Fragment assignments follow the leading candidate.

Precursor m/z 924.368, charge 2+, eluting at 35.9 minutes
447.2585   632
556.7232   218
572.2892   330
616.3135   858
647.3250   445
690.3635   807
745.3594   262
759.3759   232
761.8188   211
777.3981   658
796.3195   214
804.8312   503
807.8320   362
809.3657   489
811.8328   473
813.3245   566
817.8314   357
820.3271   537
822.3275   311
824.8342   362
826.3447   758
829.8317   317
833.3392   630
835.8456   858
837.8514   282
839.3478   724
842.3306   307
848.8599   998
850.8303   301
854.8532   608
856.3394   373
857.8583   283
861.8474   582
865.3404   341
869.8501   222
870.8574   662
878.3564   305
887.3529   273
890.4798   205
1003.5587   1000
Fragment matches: none
Candidate: no confident match
Neutral mass: 1846.721 Da

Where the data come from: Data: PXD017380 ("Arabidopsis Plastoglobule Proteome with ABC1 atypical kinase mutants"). Species: Arabidopsis thaliana. Recorded for this sample: strain: Col-0; time: 2.5 weeks growth; medium: soil, 16 hour photoperiod. The peptides result from digestion with trypsin. Acquisition instrument: Q Exactive.